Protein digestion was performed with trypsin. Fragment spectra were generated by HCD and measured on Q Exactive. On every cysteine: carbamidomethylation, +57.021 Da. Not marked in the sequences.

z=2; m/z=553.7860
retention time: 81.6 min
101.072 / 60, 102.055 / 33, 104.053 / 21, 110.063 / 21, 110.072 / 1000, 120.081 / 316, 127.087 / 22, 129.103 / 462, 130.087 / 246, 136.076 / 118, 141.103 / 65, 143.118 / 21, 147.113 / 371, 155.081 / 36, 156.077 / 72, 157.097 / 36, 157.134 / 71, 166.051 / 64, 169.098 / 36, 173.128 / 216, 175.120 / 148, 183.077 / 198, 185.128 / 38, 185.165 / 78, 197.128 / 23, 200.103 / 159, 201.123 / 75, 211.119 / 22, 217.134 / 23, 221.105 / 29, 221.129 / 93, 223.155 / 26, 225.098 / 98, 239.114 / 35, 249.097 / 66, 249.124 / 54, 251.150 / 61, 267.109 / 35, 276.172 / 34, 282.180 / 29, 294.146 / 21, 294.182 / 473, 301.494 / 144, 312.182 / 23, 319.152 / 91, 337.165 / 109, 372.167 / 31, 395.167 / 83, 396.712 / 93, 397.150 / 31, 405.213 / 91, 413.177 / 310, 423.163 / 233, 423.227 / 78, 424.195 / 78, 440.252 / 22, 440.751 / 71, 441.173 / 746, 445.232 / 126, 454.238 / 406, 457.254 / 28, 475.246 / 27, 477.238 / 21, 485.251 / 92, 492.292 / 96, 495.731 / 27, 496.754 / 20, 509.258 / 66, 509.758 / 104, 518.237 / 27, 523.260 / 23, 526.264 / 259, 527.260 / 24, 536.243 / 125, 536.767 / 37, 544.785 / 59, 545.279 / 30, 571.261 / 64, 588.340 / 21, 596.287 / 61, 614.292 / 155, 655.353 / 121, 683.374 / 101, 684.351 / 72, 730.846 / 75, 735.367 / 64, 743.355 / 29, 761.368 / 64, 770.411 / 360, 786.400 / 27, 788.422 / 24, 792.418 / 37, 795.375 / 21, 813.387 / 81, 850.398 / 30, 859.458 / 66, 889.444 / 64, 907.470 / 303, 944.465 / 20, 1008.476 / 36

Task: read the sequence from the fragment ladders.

Precursor m/z 553.7860, charge 2+, neutral mass 1105.557 Da.

y ions: C-terminus first, starting mass water plus a proton (19.018):
y1 147.113: +128.095 = K
y2 294.182: +147.069 = F
y3 423.227: +129.045 = E
y5 683.374: +260.147 = a gap that could be F + L/I
y6 770.411: +87.037 = S
y7 907.470: +137.059 = H
The gap from the last y ion to the whole peptide (MH+) is 199.09, which corresponds to a gap that could be A + Q

b series from the N-terminal end, starting value H+ (1.007):
b2 200.103: +199.096 = a gap that could be A + Q
b3 337.165: +137.062 = H
b4 424.195: +87.030 = S
b5 571.261: +147.066 = F
b6 684.351: +113.090 = L/I
b7 813.387: +129.036 = E
Mass difference, last b ion to MH+ minus H2O: 275.17 = a gap that could be F + K

Combined: <199.096>HSFLEFK. These steps give only the mass of each gap. Mass does not tell L from I, so L stands for either.

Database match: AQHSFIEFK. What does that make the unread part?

Gap 199.096 -> AQ (199.096)
Peptide mass: 1105.556 Da (calculated).

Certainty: near certain, 99%
Assignments:
Imm-Q 101.072
Imm-E 102.055
Imm-H 110.072
Imm-F 120.081
y1-H2O 129.103
y1-NH3 130.087
y1 147.113
b2-NH3 183.077
b2 200.103
internal HS 225.098
y2-H2O 276.172
y2 294.182
b3-H2O 319.152
b3 337.165
internal HSF 372.167
y3-H2O 405.213
y3 423.227
b4 424.195
y7-H2O++ 445.232
y7++ 454.238
internal SFIE 477.238
internal HSFI 485.251
y8-H2O++ 509.258
y8-NH3++ 509.758
parent-H2O++ 544.785
parent-NH3++ 545.279
b5 571.261
y5 683.374
b6 684.351
y6 770.411
b7-H2O 795.375
b7 813.387
y7 907.470